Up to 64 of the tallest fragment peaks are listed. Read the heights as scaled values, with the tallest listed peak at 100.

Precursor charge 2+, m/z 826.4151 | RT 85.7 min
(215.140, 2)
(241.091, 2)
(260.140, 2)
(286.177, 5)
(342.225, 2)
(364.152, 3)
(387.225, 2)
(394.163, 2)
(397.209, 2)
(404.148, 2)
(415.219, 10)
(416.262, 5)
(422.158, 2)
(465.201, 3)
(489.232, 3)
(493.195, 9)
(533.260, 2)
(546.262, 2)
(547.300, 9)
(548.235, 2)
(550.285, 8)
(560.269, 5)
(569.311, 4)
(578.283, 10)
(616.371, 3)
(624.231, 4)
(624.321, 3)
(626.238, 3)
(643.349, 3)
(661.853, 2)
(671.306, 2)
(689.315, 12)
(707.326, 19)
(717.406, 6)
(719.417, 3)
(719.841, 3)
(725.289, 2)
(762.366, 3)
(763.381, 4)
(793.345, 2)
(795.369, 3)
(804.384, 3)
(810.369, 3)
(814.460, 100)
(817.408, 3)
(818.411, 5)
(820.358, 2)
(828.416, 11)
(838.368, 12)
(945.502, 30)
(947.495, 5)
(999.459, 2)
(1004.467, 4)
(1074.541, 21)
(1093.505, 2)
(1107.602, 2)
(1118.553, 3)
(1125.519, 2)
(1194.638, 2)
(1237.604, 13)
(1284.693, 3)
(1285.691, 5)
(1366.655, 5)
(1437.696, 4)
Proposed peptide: TLAEYEMPGLMQLR
Certainty: 99%
Mods: none; Molecular formula: C72H118N18O22S2; Share of listed intensity explained: 73%; Bonds covered: 9 of 13; Peptide ends: one end was not made by the enzyme
Annotation: 416.26 [y3+], 547.30 [y4+], 717.41 [y6+], 814.46 [y7+], 945.50 [y8+], 1074.54 [y9+], 1237.60 [y10+], 1366.66 [y11+], 1437.70 [y12+], 215.14 [b2+], 286.18 [b3+], 415.22 [b4+], 578.28 [b5+], 707.33 [b6+], 838.37 [b7+], 397.21 [b4-H2O+], 560.27 [b5-H2O+], 689.32 [b6-H2O+], 820.36 [b7-H2O+], 387.23 [a4+], 550.29 [a5+], 810.37 [a7+], 817.41 [precursor-H2O++], 364.15 [internal-AEY], 404.15 [internal-EYE-H2O], 422.16 [internal-EYE], 493.20 [internal-AEYE]

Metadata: Biological source: Adineta vaga. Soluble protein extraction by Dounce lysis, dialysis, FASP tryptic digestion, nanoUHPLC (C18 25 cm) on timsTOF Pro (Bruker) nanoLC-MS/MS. The sample: material: whole animal soluble protein extract. The digesting enzyme was trypsin. Instrument: timsTOF Pro.